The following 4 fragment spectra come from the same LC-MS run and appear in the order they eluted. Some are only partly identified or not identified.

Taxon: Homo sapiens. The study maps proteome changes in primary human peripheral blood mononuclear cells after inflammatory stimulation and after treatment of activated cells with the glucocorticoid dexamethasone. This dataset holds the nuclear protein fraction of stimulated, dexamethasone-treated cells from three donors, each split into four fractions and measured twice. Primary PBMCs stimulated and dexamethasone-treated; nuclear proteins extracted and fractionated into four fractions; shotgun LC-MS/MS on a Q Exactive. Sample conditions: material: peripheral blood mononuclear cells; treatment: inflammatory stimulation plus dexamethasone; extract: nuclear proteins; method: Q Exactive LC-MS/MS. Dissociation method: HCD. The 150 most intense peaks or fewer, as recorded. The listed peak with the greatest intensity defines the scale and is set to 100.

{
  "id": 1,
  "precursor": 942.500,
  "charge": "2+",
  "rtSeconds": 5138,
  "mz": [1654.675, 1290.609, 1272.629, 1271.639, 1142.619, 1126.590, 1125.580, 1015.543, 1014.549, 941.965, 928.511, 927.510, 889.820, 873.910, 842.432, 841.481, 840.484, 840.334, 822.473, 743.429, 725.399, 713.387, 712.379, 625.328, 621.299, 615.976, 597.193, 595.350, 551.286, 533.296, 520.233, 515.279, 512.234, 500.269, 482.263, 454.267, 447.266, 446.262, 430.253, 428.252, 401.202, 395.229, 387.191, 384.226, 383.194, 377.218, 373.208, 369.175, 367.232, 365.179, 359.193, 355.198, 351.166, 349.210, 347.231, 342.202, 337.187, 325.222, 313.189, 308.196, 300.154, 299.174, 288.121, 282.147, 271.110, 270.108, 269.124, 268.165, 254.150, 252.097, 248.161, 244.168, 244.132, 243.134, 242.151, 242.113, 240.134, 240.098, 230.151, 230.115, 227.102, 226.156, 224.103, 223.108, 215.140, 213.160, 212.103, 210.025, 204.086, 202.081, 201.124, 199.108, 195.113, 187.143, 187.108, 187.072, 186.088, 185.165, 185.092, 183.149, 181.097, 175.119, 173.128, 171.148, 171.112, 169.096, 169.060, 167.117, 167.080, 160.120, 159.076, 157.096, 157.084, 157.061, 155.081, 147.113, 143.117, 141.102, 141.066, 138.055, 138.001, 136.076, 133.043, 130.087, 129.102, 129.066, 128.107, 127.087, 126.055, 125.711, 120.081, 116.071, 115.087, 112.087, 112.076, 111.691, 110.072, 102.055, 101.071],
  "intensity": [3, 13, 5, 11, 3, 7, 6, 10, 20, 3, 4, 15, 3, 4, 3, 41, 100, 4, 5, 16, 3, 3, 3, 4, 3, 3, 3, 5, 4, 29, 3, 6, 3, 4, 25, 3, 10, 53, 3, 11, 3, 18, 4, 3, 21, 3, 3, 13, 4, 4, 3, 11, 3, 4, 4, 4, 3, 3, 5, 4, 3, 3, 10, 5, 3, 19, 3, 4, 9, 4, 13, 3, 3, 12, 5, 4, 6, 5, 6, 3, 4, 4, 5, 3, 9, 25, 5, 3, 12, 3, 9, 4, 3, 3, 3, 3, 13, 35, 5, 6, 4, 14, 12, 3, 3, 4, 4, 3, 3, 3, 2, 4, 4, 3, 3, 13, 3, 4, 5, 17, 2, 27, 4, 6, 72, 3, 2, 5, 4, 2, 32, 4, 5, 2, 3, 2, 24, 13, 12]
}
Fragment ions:
147.113 y1 +K
248.161 y2 +T
349.210 y3 +T
446.262 y4 +P
533.296 y5 +S
743.429 y7 +PL
840.484 y8 +P
927.510 y9 +S
1014.549 y10 +S
1142.619 y11 +Q
1271.639 y12 +E
213.160 b2 +VL
342.202 b3 +E
500.269 b5 +GT
129.102 y1-18
130.087 y1-17
230.151 y2-18
428.252 y4-18
515.279 y5-18
822.473 y8-18
1125.580 y11-17
482.263 b5-18
595.350 b6-18
185.165 a2
141.066 int GT-18
157.096 int SP-28
159.076 int GT
167.080 int SP-18
167.117 int PP-28
169.060 int EG-18
171.112 int PT-28
173.128 int LS-28
181.097 int PT-18
185.092 int SP
187.072 int EG
187.143 int TI-28
195.113 int PP
199.108 int PT
201.124 int LS
215.140 int TI
243.134 int LE
270.108 int EGT-18
282.147 int SPP
288.121 int EGT
300.154 int LEG
308.196 int PPL
369.175 int SSPP
387.191 int SPTT
395.229 int SPPL
401.202 int LEGT
101.071 imm Q
102.055 imm E
271.110 int EGT-18 isotope
447.266 y4 isotope
841.481 y8 isotope
928.511 y9 isotope
1126.590 y11-17 isotope
Potential peptides:
- VLEGTIEQSSPPLSPTTK, probability 99%
Modified residues: none
Elemental formula: C82H138N20O30
Species: Homo sapiens
Neutral mass: 1882.985 Da

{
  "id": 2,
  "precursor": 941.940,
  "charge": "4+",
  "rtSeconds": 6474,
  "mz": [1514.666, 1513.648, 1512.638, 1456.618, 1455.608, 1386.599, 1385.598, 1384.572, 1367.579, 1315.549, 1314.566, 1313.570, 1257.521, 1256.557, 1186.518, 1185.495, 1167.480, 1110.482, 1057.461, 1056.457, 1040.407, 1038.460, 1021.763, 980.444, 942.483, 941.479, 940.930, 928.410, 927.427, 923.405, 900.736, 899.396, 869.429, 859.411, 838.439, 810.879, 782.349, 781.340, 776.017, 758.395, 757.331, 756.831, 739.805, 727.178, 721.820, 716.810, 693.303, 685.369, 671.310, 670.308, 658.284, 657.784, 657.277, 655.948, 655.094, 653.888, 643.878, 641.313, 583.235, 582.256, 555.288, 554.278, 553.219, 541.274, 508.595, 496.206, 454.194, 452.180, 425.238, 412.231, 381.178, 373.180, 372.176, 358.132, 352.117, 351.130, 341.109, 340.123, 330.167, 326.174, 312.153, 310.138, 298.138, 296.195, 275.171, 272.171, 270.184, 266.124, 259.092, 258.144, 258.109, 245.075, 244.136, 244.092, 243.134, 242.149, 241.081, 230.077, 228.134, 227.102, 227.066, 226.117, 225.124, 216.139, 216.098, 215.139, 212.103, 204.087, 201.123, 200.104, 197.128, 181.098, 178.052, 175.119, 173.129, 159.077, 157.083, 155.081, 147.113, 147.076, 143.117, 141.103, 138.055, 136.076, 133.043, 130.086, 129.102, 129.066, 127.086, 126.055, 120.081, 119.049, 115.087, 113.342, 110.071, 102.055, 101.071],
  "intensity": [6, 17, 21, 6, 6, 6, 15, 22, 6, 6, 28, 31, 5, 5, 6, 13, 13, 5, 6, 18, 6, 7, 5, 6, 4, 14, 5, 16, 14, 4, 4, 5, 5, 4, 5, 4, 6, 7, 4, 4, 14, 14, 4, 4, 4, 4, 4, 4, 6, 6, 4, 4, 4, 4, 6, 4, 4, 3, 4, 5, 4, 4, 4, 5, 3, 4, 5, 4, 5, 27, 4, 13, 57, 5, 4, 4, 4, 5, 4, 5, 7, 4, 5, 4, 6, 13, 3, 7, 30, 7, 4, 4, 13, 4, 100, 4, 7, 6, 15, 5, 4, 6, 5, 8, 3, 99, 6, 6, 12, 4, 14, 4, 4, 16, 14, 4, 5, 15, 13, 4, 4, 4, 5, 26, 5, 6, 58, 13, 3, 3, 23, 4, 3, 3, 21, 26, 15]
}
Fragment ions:
147.113 y1 +K
275.171 y2 +Q
412.231 y3 +H
541.274 y4 +E
181.098 y4^3
670.308 y5 +E
927.427 y7 +EQ
1056.457 y8 +E
1185.495 y9 +E
1256.557 y10 +A
1313.570 y11 +G
657.277 y11^2
1384.572 y12 +A
1455.608 y13 +A
1512.638 y14 +G
756.831 y14^2
243.134 b2 +LE
372.176 b3 +E
685.369 b6 +LSL
129.102 y1-18
130.086 y1-17
258.144 y2-17
781.340 y6-17
1038.460 y8-18
1167.480 y9-18
1367.579 y12-17
225.124 b2-18
554.278 b5-18
215.139 a2
127.086 int GP-28
129.066 int GA
155.081 int GP
173.129 int LS-28
200.104 int GAA
201.123 int LS
212.103 int GPG
216.098 int QD-28
227.066 int ED-18
227.102 int PE
228.134 int VQ
230.077 int DN
241.081 int EE-18
242.149 int LGA
244.092 int QD
245.075 int ED
258.109 int EQ
259.092 int EE
266.124 int HQ
312.153 int ELS-18
330.167 int ELS
358.132 int QDN
381.178 int PGPE
496.206 int PGPED
101.071 imm Q
102.055 imm E
110.071 imm H
244.136 b2 isotope
373.180 b3 isotope
657.784 y11^2 isotope
658.284 y11^2 2nd isotope
671.310 y5 isotope
757.331 y14^2 isotope
782.349 y6-17 isotope
1057.461 y8 isotope
1314.566 y11 isotope
1456.618 y13 isotope
1513.648 y14 isotope
Potential peptides:
- LEELSLSKEGPGPEDTVQDNLGAAGAEEEQEEHQK as its M+1 isotope, probability 40%
- LEELSLSKEGPGPEDTVQDN(deam)LGAAGAEEEQEEHQK, probability 40%
- LEELSLSKEGPGPEDTVQ(deam)DNLGAAGAEEEQEEHQK, probability 10%
Species: Homo sapiens
Neutral mass: 3763.731 Da (M+1 peak)

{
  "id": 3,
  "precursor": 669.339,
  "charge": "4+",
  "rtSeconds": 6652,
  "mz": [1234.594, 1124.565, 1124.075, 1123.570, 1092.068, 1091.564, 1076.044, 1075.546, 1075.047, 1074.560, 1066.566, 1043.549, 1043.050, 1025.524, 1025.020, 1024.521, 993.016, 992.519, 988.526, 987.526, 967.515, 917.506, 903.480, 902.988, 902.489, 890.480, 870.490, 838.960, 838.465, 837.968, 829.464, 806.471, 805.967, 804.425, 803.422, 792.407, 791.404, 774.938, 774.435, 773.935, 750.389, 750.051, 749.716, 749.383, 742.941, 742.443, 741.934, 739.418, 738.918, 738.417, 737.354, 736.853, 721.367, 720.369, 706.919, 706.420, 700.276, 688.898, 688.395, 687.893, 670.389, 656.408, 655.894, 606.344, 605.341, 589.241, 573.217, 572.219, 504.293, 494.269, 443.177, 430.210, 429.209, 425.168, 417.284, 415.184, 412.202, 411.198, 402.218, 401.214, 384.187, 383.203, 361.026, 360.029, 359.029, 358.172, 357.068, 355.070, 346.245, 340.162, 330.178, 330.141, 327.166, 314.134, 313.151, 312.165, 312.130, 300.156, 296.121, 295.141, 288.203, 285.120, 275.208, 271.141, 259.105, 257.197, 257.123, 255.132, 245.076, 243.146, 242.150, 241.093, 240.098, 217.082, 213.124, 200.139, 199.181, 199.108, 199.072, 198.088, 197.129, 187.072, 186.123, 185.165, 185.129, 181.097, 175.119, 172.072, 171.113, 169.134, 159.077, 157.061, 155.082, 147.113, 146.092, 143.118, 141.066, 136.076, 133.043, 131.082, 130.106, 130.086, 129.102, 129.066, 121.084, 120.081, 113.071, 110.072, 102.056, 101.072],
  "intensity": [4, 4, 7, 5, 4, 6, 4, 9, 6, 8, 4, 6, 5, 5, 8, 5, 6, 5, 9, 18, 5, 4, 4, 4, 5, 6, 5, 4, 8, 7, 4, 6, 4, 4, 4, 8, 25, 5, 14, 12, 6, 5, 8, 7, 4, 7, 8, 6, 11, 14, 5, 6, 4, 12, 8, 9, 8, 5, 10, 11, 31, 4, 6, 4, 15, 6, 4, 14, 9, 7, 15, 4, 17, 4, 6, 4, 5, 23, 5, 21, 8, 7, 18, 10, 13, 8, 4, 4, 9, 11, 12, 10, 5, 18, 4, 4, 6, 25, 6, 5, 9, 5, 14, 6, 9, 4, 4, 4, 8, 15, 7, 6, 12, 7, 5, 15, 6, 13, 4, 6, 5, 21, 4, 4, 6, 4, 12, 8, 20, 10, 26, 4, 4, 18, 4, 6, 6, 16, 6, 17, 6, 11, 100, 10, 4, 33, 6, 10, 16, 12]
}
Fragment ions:
147.113 y1 +K
275.208 y2 +K
346.245 y3 +A
417.284 y4 +A
687.893 y12^2
738.417 y13^2 +T
773.935 y14^2 +A
837.968 y15^2 +Q
902.489 y16^2 +E
1024.521 y18^2 +DE
1075.047 y19^2 +T
1123.570 y20^2 +P
749.383 y20^3
159.077 b2 +AS
330.141 b5 +GGG
429.209 b6 +V
129.102 y1-18
130.086 y1-17
257.197 y2-18
655.894 y12-64^2
706.420 y13-64^2
741.934 y14-64^2
805.967 y15-64^2
870.490 y16-64^2
992.519 y18-64^2
1043.050 y19-64^2
141.066 b2-18
198.088 b3-18
312.130 b5-18
411.198 b6-18
131.082 a2
401.214 a6
172.072 int GGG
259.105 int SGGG
271.141 int GGGV
300.156 int GLE
314.134 int PTD
358.172 int QATG
443.177 int PTDE
572.219 int PTDEE
700.276 int PTDEEQ
101.072 imm Q
102.056 imm E
130.106 y1-18 isotope
402.218 a6 isotope
412.202 b6-18 isotope
430.210 b6 isotope
688.395 y12^2 isotope
688.898 y12^2 2nd isotope
706.919 y13-64^2 isotope
738.918 y13^2 isotope
739.418 y13^2 2nd isotope
742.443 y14-64^2 isotope
742.941 y14-64^2 2nd isotope
749.716 y20^3 isotope
750.051 y20^3 2nd isotope
750.389 y20^3 3rd isotope
774.435 y14^2 isotope
774.938 y14^2 2nd isotope
806.471 y15-64^2 isotope
838.465 y15^2 isotope
838.960 y15^2 2nd isotope
902.988 y16^2 isotope
993.016 y18-64^2 isotope
1025.020 y18^2 isotope
1025.524 y18^2 2nd isotope
1043.549 y19-64^2 isotope
1075.546 y19^2 isotope
1076.044 y19^2 2nd isotope
1124.075 y20^2 isotope
Potential peptides:
- ASGGGVPTDEEQATGLEREIM(ox)LAAKK, probability 99%
Modified residues: oxidation on M21
Elemental formula: C111H188N32O42S
Species: Homo sapiens
Neutral mass: 2673.327 Da

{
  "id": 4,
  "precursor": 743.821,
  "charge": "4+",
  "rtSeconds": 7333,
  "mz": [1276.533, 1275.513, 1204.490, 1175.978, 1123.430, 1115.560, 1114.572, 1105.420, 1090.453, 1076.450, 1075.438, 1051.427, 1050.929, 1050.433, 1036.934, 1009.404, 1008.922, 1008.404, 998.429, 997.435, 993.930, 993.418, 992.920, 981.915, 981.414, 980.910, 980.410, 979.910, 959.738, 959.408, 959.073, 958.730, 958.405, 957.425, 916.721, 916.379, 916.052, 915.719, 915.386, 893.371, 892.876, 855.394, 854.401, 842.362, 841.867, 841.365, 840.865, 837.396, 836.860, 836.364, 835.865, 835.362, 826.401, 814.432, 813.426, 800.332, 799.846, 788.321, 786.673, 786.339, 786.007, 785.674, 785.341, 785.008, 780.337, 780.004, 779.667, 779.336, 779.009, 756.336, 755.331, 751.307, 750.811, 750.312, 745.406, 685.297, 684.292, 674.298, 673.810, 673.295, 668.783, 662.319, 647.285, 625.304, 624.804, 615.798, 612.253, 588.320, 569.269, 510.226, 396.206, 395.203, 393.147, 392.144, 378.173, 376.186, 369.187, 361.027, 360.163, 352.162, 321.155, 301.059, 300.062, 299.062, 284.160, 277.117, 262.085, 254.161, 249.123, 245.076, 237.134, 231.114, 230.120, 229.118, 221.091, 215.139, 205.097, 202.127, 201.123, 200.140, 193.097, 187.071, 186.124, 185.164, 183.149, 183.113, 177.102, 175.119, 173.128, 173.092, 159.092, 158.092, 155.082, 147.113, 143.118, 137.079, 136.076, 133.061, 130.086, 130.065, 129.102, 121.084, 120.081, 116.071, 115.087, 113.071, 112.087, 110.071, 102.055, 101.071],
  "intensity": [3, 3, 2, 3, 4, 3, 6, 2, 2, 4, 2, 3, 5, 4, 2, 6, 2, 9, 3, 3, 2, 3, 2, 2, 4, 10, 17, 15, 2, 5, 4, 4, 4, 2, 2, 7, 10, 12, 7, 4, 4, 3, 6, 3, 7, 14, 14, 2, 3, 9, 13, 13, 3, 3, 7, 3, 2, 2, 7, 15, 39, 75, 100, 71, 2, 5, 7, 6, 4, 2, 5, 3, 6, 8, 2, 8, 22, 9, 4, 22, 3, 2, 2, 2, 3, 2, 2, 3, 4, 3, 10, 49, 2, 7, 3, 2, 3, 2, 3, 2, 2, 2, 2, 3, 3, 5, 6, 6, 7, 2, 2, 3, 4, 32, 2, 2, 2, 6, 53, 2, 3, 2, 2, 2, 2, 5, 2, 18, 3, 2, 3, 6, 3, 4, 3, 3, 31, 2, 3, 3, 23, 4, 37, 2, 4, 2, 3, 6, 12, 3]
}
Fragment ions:
175.119 y1 +R
395.203 y3 +GY
510.226 y4 +D
673.295 y5 +Y
788.321 y6 +D
1008.404 y8 +GY
1123.430 y9 +D
668.783 y11^2 +GR
750.312 y12^2 +Y
799.846 y13^2 +V
835.362 y14^2 +A
892.876 y15^2 +D
992.920 y17^2 +AE
1050.433 y18^2 +D
785.008 y20^3 +PR
915.386 y23^3 +FED
958.405 y24^3 +E
229.118 b2 +VE
376.186 b3 +F
158.092 y1-17
321.155 y2-17
378.173 y3-17
1105.420 y9-18
855.394 b7-18
201.123 a2
187.071 int DA
193.097 int YG-28
221.091 int YG
245.076 int ED
249.123 int EF-28
254.161 int PR
277.117 int EF
369.187 int DPR
392.144 int FED
569.269 int PRDAE
684.292 int PRDAED
102.055 imm E
112.087 imm R-17
120.081 imm F
136.076 imm Y
121.084 imm F isotope
137.079 imm Y isotope
202.127 a2 isotope
230.120 b2 isotope
393.147 int FED isotope
396.206 y3 isotope
674.298 y5 isotope
685.297 int PRDAED isotope
750.811 y12^2 isotope
751.307 y12^2 2nd isotope
785.341 y20^3 isotope
785.674 y20^3 2nd isotope
786.007 y20^3 3rd isotope
835.865 y14^2 isotope
836.364 y14^2 2nd isotope
836.860 y14^2 3rd isotope
893.371 y15^2 isotope
915.719 y23^3 isotope
916.052 y23^3 2nd isotope
916.379 y23^3 3rd isotope
993.418 y17^2 isotope
1009.404 y8 isotope
1050.929 y18^2 isotope
1051.427 y18^2 2nd isotope
Potential peptides:
- VEFEDPRDAEDAVYGRDGYDYDGYR, probability 99%
Modified residues: none
Elemental formula: C129H178N34O48
Species: Homo sapiens
Neutral mass: 2971.255 Da